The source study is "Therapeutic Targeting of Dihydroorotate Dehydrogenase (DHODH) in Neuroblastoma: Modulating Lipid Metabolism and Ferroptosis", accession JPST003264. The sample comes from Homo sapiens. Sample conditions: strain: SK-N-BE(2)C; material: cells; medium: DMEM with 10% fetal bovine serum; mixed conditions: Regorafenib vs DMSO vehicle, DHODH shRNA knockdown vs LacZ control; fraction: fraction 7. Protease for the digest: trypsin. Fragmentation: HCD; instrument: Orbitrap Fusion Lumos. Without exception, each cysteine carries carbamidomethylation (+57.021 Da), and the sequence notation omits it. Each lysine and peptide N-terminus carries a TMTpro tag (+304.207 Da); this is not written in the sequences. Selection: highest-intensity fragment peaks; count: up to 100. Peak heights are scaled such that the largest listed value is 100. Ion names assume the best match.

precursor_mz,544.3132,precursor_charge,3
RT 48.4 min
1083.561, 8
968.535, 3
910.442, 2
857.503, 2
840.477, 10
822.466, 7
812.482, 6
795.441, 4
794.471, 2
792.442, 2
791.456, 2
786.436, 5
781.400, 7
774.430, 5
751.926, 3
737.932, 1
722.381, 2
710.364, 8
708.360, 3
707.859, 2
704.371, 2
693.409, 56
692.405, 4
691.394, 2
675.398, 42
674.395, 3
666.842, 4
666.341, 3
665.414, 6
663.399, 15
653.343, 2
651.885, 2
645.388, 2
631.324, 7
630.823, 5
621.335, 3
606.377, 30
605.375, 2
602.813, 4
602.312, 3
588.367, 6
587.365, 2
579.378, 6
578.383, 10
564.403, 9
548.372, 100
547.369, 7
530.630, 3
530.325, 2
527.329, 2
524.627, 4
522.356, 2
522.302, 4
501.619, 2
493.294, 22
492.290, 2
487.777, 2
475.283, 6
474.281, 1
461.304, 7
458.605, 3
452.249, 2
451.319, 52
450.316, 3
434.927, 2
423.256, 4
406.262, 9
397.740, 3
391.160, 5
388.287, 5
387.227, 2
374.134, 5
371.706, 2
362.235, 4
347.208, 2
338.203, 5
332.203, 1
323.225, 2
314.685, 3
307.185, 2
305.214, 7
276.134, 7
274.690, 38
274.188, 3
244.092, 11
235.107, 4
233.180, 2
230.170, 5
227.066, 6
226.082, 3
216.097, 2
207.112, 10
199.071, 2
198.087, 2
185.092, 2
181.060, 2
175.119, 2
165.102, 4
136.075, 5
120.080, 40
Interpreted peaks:
451.319 y1 +K
548.372 y2 +P
274.690 y2^2
663.399 y3 +D
332.203 y3^2
791.456 y4 +Q
406.262 b1 +T
493.294 b2 +S
606.377 b3 +L
693.409 b4 +S
840.477 b5 +F
968.535 b6 +Q
1083.561 b7 +D
645.388 y3-18
774.430 y4-17
387.227 y4-18^2
475.283 b2-18
588.367 b3-18
675.398 b4-18
822.466 b5-18
578.383 a3
665.414 a4
812.482 a5
207.112 int(SF-28)
216.097 int(QD-28)
235.107 int(SF)
244.092 int(QD)
276.134 int(FQ)
391.160 int(FQD)
120.080 imm F
305.214 tag ion
Match: TSLSFQDPK, probability 0.99
Intensity explained: 70% | Bonds covered: 8 of 8 | Taxon: Homo sapiens | Order not shown by the fragments: none